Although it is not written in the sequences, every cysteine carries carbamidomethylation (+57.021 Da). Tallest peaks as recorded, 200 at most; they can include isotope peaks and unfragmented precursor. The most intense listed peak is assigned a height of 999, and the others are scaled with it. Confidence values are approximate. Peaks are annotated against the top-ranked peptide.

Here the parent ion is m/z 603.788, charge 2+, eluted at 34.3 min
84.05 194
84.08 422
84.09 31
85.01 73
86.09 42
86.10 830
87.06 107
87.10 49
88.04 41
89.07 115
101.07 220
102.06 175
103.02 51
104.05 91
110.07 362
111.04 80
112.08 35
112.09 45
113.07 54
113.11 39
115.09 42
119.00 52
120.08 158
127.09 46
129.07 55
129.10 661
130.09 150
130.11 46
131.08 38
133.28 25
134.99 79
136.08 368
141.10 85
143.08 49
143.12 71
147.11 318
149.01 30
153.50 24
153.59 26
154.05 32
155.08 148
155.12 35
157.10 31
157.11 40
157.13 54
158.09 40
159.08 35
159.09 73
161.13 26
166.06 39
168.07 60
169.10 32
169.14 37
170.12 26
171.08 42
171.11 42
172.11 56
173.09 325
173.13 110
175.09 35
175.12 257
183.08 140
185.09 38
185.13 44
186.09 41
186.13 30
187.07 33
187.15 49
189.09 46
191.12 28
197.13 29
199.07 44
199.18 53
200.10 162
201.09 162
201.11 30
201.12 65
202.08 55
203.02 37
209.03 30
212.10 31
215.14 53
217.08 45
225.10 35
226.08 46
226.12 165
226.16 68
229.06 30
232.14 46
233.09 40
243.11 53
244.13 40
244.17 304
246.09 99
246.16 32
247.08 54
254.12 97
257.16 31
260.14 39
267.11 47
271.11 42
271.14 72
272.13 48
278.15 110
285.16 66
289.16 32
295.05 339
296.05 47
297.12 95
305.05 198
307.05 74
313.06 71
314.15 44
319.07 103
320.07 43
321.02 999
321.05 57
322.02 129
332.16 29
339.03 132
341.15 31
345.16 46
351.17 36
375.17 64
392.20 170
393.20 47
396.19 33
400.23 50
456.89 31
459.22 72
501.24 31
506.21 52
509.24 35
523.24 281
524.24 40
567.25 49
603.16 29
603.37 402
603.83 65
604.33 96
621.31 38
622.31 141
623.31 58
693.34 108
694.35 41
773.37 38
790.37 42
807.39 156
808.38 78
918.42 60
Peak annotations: y1-H2O (129.10); immonium K-NH3 (84.08); a2 (173.09); y1 (147.11); y4 (523.24); immonium Q (101.07); immonium E-H2O (84.05); a1 (102.06); y3 (392.20); b2 (201.09); y7 (807.39); y1-NH3 (130.09); y5 (622.31); b2-H2O (183.08); y2 (278.15); y6 (693.34); immonium N (87.06); b3-H2O (254.12); immonium M (104.05); y7 M+1 (808.38); internal-AAQ (271.14); internal-NAV (285.16); y3-NH3 (375.17); y8-NH3 (918.42); y4-NH3 (506.21); b6-H2O (567.25); b3 (272.13); y1-H2O M+1 (130.11); internal-VMN (345.16); internal-AQN (314.15); y7-NH3 (790.37); y6 M+1 (694.35); y4 M+1 (524.24); a3 (244.13); y2-H2O (260.14)
Rank 1: EAAQNAVMNMK 0.99
Molecular formula: C48H83N15O17S2
Calculated monoisotopic mass: 1205.5533 Da
Matched intensity: 33%
Backbone bonds with an ion: 9 of 10
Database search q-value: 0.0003
Source protein: Orotidine 5'-phosphate decarboxylase (pyrF, Q1Q1G1)
Taxon: Kuenenia stuttgartiensis
Stretches of unproven order: E1-A2

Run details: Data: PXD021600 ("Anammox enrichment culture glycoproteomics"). The study's record names Candidatus Kuenenia stuttgartensis and Candidatus Brocadia sapporoensis. Peptides were generated by digestion with trypsin. Setup: Q Exactive, HCD.